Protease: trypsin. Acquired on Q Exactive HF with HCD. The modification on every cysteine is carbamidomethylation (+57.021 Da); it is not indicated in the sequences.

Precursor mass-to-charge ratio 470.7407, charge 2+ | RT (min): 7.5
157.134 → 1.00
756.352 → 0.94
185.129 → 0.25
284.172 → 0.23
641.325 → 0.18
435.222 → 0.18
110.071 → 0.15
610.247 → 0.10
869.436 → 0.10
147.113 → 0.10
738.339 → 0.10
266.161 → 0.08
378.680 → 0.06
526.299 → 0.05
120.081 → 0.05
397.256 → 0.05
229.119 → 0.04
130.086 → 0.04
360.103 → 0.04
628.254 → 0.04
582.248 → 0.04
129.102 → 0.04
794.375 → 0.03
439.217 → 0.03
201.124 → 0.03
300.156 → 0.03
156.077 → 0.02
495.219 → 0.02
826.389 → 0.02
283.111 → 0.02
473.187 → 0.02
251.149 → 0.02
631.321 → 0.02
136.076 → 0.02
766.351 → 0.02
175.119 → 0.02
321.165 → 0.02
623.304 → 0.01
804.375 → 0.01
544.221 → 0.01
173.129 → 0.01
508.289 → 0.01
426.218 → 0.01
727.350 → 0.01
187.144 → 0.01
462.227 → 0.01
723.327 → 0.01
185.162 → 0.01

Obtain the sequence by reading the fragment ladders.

Neutral precursor mass: 939.467 Da, from m/z 470.7407 at charge 2+.

Stepping through the y ions from the C-terminus, beginning from water plus a proton (19.018):
y1 147.113: +128.095 = K
y2 284.172: +137.059 = H
y3 397.256: +113.084 = L/I
y4 526.299: +129.043 = E
y5 641.325: +115.026 = D
y6 756.352: +115.027 = D
y7 869.436: +113.084 = L/I
From the final y ion to the full peptide (MH+): 71.04 = A

The b series is read from the N-terminus and starts from a proton (1.007):
b2 185.129: +184.122 = a gap (could be A + L/I, in either order)
b3 300.156: +115.027 = D
b5 544.221: +244.065 = a gap (could be D + E, in either order)
b7 794.375: +250.154 = a gap (could be H + L/I, in either order)
Whole peptide (MH+, less water) minus the last b ion: 128.09 = K

The peptide ALDDEIHK is the match, with a theoretical mass of 939.466 Da. Note that the steps do not separate L from I.

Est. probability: 0.99
Interpreted peaks: 157.134 a2; 756.352 y6; 185.129 b2; 284.172 y2; 641.325 y5; 435.222 y7++; 110.071 immonium H; 869.436 y7; 147.113 y1; 738.339 y6-H2O; 266.161 y2-H2O; 378.680 y6++; 526.299 y4; 397.256 y3; 229.119 int. LD; 130.086 y1-NH3; 360.103 int. DDE; 129.102 y1-H2O; 794.375 b7; 201.124 int. LD-CO; 300.156 b3; 495.219 int. DEIH; 473.187 int. LDDE; 251.149 int. IH; 321.165 y5++; 544.221 b5; 508.289 y4-H2O; 426.218 y7-H2O++; 462.227 precursor-NH3++